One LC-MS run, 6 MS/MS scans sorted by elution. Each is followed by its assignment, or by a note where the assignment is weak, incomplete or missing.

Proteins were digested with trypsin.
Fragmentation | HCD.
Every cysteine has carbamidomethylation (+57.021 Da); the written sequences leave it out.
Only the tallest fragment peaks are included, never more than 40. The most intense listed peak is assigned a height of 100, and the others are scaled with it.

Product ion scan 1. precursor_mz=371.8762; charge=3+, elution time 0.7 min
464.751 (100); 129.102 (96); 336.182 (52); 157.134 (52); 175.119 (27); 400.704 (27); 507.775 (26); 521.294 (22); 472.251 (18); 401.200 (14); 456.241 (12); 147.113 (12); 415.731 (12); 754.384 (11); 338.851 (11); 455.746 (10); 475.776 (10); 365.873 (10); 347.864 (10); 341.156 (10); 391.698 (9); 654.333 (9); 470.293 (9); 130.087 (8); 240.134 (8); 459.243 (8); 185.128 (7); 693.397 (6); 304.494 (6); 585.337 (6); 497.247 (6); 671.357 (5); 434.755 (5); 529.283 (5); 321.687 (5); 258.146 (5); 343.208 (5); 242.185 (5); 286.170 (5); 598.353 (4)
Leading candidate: VPSHAVM(ox)TKK
Match probability: 0.80
Runners-up: ALKEPQRDR as its M+1 isotope [0.15]
More than one sequence is compatible with the scan.
Fragment assignments (first sequence):
147.113,y(1)
693.397,y(6)
415.731,y(7)(2+)
459.243,y(8)(2+)
507.775,y(9)(2+)
338.851,y(9)(3+)
129.102,y(1)-18
130.087,y(1)-17
475.776,y(9)-64(2+)
365.873,precursor-18(3+)

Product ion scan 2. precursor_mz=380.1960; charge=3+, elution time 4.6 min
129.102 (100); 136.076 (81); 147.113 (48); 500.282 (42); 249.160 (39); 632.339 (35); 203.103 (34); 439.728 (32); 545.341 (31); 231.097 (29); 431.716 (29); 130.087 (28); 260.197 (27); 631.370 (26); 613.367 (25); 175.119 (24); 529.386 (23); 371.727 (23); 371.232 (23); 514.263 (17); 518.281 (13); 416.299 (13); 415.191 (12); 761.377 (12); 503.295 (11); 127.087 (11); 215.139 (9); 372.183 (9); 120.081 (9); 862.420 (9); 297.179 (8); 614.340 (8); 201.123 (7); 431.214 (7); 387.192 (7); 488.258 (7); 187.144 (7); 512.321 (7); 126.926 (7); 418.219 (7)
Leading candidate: YITEEAREK
Match probability: 0.95
Fragment assignments:
147.113,y(1)
503.295,y(4)
632.339,y(5)
761.377,y(6)
862.420,y(7)
431.716,y(7)(2+)
488.258,y(8)(2+)
129.102,y(1)-18
130.087,y(1)-17
372.183,y(6)-18(2+)
249.160,a(2)
136.076,imm(Y)

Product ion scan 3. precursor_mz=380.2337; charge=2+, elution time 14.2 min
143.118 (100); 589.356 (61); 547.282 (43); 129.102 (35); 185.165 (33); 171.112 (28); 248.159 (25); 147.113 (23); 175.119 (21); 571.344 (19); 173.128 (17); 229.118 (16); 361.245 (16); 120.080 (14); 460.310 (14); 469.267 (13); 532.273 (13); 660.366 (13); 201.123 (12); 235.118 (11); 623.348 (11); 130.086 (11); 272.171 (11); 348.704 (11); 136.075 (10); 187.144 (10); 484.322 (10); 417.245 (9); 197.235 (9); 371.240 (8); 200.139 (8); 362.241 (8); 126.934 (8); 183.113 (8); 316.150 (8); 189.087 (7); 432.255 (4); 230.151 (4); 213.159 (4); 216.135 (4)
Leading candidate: AVEVLTK
Match probability: 0.90
Fragment assignments:
147.113,y(1)
248.159,y(2)
361.245,y(3)
460.310,y(4)
589.356,y(5)
171.112,b(2)
129.102,y(1)-18
130.086,y(1)-17
230.151,y(2)-18
571.344,y(5)-18
143.118,a(2)
185.165,internal VL-28
201.123,internal VE-28
213.159,internal VL
229.118,internal VE

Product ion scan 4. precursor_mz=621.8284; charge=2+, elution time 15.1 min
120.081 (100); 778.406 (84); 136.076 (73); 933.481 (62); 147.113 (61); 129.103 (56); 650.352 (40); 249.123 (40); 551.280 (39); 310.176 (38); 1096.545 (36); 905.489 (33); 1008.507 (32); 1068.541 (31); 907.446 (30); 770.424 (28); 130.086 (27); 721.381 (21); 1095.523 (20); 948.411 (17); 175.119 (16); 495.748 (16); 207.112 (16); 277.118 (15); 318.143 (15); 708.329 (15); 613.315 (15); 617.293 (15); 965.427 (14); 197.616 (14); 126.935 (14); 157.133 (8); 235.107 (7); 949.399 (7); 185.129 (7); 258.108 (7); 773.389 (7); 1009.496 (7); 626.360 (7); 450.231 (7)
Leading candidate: RAGEIVSGYYK
Match probability: 0.80
Runners-up: none of these [0.20]
Fragment assignments:
147.113,y(1)
310.176,y(2)
617.293,y(5)
626.360,b(6)
770.424,b(8)
933.481,b(9)
1096.545,b(10)
129.103,y(1)-18
130.086,y(1)-17
1068.541,y(10)-18
905.489,a(9)
613.315,precursor-17(2+)
258.108,internal AGE
136.076,imm(Y)
Apparently also in the isolation window: FSTEGAVTSSTR (2+), giving y(1) 175.119, b(2) 235.107, y(4) 450.231, y(5) 551.280, y(7) 721.381, y(8) 778.406, y(9) 907.446, y(11) 1095.523

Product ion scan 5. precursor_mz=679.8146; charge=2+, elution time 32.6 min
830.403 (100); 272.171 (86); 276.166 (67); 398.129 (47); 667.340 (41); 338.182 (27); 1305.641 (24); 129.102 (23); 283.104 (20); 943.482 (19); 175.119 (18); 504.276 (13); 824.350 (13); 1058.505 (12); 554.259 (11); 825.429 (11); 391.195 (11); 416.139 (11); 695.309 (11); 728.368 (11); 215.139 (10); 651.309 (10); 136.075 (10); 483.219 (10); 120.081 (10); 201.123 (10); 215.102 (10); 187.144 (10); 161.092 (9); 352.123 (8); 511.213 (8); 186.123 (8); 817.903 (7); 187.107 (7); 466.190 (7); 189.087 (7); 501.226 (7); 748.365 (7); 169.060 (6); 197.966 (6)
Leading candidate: NADDLYYQGATK
Match probability: 0.90
Fragment assignments:
504.276,y(5)
667.340,y(6)
830.403,y(7)
943.482,y(8)
1058.505,y(9)
416.139,b(4)
129.102,y(1)-18
169.060,b(2)-17
283.104,b(3)-18
398.129,b(4)-18
511.213,b(5)-18
136.075,imm(Y)

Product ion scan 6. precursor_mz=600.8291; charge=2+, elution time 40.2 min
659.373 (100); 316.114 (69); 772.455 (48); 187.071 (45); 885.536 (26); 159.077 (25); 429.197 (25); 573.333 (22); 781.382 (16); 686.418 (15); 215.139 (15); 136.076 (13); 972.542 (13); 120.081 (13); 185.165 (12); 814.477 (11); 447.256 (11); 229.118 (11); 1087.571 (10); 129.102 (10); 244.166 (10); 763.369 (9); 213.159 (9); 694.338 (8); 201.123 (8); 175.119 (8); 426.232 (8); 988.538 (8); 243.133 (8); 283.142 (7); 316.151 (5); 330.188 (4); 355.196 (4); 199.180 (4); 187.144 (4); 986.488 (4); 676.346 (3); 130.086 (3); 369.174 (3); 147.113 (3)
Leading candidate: DAEILPSGLASK
Match probability: 0.75
Runners-up: GEELLELQAAK [0.10]
More than one sequence is compatible with the scan.
Fragment assignments (first sequence):
147.113,y(1)
659.373,y(7)
330.188,y(7)(2+)
772.455,y(8)
885.536,y(9)
187.071,b(2)
316.114,b(3)
429.197,b(4)
129.102,y(1)-18
130.086,y(1)-17
159.077,a(2)
215.139,internal EI-28
243.133,internal EI
355.196,internal LPSG
426.232,internal PSGLA